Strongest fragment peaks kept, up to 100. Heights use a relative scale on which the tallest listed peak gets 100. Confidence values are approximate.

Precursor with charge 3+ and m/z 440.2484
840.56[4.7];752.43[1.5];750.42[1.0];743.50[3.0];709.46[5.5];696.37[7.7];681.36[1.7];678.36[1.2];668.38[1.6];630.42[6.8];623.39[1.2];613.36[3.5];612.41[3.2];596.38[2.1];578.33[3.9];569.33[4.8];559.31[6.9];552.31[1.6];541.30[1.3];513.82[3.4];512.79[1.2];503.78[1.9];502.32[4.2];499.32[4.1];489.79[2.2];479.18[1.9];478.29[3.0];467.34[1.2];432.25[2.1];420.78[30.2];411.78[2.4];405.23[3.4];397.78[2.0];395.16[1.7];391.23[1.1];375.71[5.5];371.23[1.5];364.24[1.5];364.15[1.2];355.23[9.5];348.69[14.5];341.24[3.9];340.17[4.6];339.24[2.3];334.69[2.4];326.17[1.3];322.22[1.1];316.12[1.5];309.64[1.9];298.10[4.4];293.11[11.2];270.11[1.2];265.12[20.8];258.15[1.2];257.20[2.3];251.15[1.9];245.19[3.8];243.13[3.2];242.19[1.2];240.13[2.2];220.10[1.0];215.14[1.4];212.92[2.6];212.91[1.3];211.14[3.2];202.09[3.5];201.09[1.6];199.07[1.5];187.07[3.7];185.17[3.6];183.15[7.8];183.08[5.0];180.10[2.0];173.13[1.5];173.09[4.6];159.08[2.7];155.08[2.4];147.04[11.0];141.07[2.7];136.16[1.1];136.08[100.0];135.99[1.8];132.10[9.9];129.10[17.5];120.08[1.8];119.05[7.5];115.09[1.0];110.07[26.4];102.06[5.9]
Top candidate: YEADPLKKELL
Confidence: high
Modifications: none
Elemental formula: C61H99N13O19
Matched intensity: 61%
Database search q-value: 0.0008
Protein match: Glutathione S-transferase C-terminal domain-containing protein (GSTCD, Q8NEC7)
Residues: 117-127
Species: Homo sapiens
Order taken from the database: K8-E9
Fragment ions:
  136.08 immonium Y
  420.78 y(7)++
  265.12 a(2)
  293.11 b(2)
  132.10 y(1)
  183.15 internal-PL-CO
  630.42 y(5)
  102.06 immonium E
  709.46 internal-PLKKEL
  183.08 internal-EA-H2O
  569.33 y(10)-H2O++
  840.56 y(7)
  173.09 internal-EA-CO
  298.10 internal-EAD-H2O
  502.32 y(4)
  499.32 internal-LKKE
  578.33 y(10)++
  245.19 y(2)
  187.07 internal-AD
  513.82 y(9)++
  612.41 y(5)-H2O
  243.13 internal-EL
  211.14 internal-PL
  478.29 y(8)++
  743.50 y(6)
  159.08 internal-AD-CO
  411.78 y(7)-H2O++
  257.20 internal-KK
  339.24 internal-PLK
  240.13 internal-KE-H2O
  596.38 internal-PLKKE
  479.18 b(4)
  201.09 internal-EA
  316.12 internal-EAD
  371.23 internal-KEL
  215.14 internal-EL-CO
  326.17 internal-DPL
  258.15 internal-KE
  467.34 internal-PLKK
  364.15 b(3)
  242.19 internal-LK

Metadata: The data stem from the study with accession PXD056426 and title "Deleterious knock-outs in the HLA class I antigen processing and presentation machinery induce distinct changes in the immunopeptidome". The origin of the sample is Homo sapiens. Sample preparation did not include digestion with a protease. Spectra were acquired by HCD fragmentation; the instrument was Q Exactive HF.